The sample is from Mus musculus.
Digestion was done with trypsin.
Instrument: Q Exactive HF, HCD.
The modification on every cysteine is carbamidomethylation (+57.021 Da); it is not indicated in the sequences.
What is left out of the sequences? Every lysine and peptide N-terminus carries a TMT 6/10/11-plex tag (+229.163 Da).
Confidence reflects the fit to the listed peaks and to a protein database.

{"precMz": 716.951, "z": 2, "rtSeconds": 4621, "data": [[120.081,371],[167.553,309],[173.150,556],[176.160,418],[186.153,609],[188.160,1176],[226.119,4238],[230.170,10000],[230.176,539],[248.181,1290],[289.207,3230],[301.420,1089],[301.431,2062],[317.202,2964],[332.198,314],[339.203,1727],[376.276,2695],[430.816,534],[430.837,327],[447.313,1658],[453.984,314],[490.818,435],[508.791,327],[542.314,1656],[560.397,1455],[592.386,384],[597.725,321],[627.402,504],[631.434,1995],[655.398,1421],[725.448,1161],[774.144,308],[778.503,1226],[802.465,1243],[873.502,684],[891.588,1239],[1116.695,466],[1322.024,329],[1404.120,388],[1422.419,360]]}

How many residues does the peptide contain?
It contains 9 residues.

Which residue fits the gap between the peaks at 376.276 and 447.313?
Observed 71.037, residue mass 71.037, matched to alanine (A).

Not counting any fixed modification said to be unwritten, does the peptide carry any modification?
Modifications to report: none.

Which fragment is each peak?
376.276 y1 +K
447.313 y2 +A
560.397 y3 +L
631.434 y4 +A
778.503 y5 +F
891.588 y6 +L
1116.695 y8 +PQ
317.202 b1 +S
542.314 b3 +PQ
655.398 b4 +L
802.465 b5 +F
873.502 b6 +A
289.207 a1
627.402 a4
226.119 internal-PQ
332.198 internal-LFA
339.203 internal-PQL
120.081 F immonium
230.170 cleaved tag

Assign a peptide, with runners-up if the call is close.
SPQLFALAK (high, 99%)

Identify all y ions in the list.
y1, y2, y3, y4, y5, y6 and y8.